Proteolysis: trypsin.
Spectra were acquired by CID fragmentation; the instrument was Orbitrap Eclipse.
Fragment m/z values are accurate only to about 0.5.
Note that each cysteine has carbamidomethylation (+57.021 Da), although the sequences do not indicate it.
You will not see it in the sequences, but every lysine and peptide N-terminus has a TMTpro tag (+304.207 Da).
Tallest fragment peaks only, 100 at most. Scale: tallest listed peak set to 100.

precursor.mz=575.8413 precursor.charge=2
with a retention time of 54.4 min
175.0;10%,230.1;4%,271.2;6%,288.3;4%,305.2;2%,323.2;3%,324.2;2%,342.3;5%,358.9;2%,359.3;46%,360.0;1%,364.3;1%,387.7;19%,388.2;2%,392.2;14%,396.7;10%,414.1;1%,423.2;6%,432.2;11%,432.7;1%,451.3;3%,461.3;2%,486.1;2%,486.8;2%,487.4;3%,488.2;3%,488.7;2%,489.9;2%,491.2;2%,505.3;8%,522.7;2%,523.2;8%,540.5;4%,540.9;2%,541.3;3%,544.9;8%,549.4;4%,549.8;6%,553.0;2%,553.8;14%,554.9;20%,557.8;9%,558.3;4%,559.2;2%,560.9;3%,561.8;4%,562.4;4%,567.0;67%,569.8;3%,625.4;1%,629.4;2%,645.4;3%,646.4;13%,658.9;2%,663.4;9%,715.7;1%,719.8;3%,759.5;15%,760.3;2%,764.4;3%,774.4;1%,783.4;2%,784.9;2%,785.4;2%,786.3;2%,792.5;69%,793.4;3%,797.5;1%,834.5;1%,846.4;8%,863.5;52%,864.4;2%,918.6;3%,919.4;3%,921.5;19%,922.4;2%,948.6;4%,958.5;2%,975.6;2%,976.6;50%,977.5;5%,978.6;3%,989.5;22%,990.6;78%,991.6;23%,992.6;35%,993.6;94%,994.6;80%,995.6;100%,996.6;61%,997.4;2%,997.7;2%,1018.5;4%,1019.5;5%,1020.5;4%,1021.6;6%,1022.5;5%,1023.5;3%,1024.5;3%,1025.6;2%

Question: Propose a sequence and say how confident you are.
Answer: SLGTEALR
Estimated confidence: high

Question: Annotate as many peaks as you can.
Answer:
175.0  y1+
271.2  y2-NH3+
288.3  y2+
342.3  y3-NH3+
359.3  y3+
392.2  b1+
487.4  b2-H2O+
505.3  b2+
562.4  b3+
567.0  precursor-H2O++
629.4  y6-NH3+
645.4  b4-H2O+
646.4  y6+
663.4  b4+
759.5  y7+
760.3  y7+ iso1
764.4  a5+
792.5  b5+
793.4  b5+ iso1
863.5  b6+
864.4  b6+ iso1
948.6  a7+
976.6  b7+
977.5  b7+ iso1

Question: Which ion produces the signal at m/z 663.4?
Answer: m/z 663.4: b4+, the first 4 residues (SLGT), charge 1+.

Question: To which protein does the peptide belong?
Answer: 1,4-dihydroxy-6-naphtoate synthase (mqnD, A0A291QB13), residues 196 to 203.

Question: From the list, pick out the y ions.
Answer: y1, y2, y3, y6 and y7.

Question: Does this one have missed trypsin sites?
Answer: Zero.